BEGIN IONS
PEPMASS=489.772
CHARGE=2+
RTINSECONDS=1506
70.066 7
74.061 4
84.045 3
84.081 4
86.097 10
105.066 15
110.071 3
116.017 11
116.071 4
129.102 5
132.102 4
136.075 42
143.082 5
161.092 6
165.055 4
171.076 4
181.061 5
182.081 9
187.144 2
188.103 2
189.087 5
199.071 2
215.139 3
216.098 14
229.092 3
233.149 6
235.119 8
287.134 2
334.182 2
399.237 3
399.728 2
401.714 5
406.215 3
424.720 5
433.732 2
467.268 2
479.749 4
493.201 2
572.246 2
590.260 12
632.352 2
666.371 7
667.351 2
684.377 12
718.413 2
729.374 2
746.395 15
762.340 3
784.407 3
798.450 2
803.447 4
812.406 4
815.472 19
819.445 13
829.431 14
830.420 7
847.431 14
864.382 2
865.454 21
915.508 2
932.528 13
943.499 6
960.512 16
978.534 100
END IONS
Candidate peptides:
- YPRKSNTL (confidence 0.99)
Modified residues: none
Elemental formula: C43H71N13O13
Bond coverage: 5 of 7
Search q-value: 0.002
From protein: Protein YIPF6 (YIPF6, Q96EC8)
Protein's organism: Homo sapiens
Measured neutral mass: 977.529 Da
Residues the ladder does not order: R3-S5
Fragment matches: {"978.534": "p", "136.075": "immonium Y", "815.472": "y7", "746.395": "b6", "829.431": "b7-H2O", "847.431": "b7", "819.445": "a7", "684.377": "internal PRKSNT", "86.097": "immonium L/I", "70.066": "immonium P", "830.420": "b7-NH3", "233.149": "y2", "74.061": "immonium T", "132.102": "y1", "84.081": "immonium K-NH3", "399.237": "y7-H2O++", "215.139": "y2-H2O", "399.728": "y7-NH3++", "798.450": "y7-NH3", "718.413": "y6", "729.374": "b6-NH3", "632.352": "b5"}
Probably co-isolated: SQATPHSSY/2 at m/z 489.22, with y1 182.081, b2 216.098, b3 287.134, y4 493.201, y5 590.260, y7 762.340

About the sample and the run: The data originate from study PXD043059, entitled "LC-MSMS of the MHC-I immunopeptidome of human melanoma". This one is from Homo sapiens. Sample conditions: extract: MHC class I immunoprecipitated peptides. There was no protease digestion in this experiment. Measurements were performed with orbitrap as the instrument.